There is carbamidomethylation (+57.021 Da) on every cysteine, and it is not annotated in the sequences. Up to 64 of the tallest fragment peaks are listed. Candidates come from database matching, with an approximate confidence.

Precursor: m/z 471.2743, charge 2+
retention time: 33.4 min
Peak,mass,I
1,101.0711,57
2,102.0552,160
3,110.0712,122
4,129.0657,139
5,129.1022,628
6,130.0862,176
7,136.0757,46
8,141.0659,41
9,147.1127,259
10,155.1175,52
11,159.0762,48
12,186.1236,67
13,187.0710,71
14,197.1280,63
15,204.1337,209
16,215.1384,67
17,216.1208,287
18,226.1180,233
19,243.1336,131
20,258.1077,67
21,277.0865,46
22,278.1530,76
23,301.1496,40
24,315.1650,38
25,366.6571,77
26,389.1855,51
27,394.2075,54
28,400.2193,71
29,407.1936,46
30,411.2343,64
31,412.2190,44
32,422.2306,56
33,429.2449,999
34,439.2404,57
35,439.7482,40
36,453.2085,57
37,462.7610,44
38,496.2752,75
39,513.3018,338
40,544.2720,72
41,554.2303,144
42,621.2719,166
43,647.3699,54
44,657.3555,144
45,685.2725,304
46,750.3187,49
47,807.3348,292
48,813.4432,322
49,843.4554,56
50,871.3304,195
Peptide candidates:
  KGVLDPQGK (confidence 99%)
PTMs: none
Elemental formula: C41H72N12O13
Intensity explained: 51%
Cleavages seen: 7 of 8
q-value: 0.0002
From protein: Phosphoribosylformylglycinamidine synthase subunit PurS (purS, B9L8V4)
Location: 11-19
Observed mass: 940.534 Da
Order not fixed by the main ion series: P6-Q7
Peak annotations: {"immonium Q": 101.0711, "y1-18": 129.1022, "y1-17": 130.0862, "y1": 147.1127, "b2": 186.1236, "y2": 204.1337, "y3-17": 315.1650, "y4-18": 411.2343, "y4-17": 412.2190, "y4": 429.2449, "prec-17^2+": 462.7610, "b5-17": 496.2752, "b5": 513.3018, "y5": 544.2720, "y6": 657.3555, "y8": 813.4432}

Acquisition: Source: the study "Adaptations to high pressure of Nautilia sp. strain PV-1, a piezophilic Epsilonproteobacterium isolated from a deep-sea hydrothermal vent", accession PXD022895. Sample from Nautilia sp. PV-1. Sample conditions: strain: PV-1; material: cells; genome: NZ_CP026530. The protease used was trypsin. What were the spectra measured on? Q Exactive HF.